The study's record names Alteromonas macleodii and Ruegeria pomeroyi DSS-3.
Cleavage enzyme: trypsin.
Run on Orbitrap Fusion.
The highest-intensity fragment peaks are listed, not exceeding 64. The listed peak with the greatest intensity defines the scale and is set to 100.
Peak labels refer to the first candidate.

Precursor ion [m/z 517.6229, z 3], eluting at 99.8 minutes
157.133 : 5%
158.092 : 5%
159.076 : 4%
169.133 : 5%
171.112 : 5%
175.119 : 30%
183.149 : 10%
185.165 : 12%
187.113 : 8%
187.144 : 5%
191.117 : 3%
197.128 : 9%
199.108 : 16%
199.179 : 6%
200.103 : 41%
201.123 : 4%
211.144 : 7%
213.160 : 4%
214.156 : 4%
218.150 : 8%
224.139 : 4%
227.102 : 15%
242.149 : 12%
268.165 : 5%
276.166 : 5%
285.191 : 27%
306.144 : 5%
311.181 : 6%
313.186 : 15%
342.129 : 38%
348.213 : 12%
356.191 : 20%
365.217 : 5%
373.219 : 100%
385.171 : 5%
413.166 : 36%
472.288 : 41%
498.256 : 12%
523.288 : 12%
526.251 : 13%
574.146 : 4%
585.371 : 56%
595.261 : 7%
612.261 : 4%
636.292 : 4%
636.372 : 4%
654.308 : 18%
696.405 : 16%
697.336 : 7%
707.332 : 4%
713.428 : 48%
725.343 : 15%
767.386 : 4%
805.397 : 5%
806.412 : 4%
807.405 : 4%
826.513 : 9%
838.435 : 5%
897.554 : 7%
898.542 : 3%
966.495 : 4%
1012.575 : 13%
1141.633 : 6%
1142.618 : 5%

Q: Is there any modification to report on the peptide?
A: No.

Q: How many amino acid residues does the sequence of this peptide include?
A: 15 residues.

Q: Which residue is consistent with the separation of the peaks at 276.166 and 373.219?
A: The peaks are 97.053 apart, matching proline (P) with residue mass 97.053.

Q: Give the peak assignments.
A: {"y1": 175.119, "y2": 276.166, "y3": 373.219, "y3++": 187.113, "y4": 472.288, "y5": 585.371, "y6": 713.428, "y7": 826.513, "y8": 897.554, "y9": 1012.575, "b3": 200.103, "b4": 313.186, "b7": 654.308, "b8": 725.343, "b9": 838.435, "b10": 966.495, "y1-NH3": 158.092, "y3-NH3": 356.191, "y6-NH3": 696.405, "y6-H2O++": 348.213, "b7-H2O": 636.292, "b8-H2O": 707.332, "a4": 285.191, "internal-VP-CO": 169.133, "internal-GL": 171.112, "internal-LP-CO": 183.149, "internal-LV-CO": 185.165, "internal-VP": 197.128, "internal-PT": 199.108, "internal-LP": 211.144, "internal-LV": 213.160, "internal-IQ-CO": 214.156, "internal-PE": 227.102, "internal-IQ": 242.149, "internal-GLP": 268.165, "internal-PED": 342.129, "internal-PEDA": 413.166, "internal-PEDAI": 526.251}

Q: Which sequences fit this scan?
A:
  AAGLPEDAIQLVPTR | high, 99%

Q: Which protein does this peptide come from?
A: Gamma-glutamyl phosphate reductase (proA, Q5LRY6, Ruegeria pomeroyi), residues 174 to 188.

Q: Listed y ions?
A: y1, y2, y3, y4, y5, y6, y7, y8 and y9.

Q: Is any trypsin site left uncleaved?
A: No missed sites.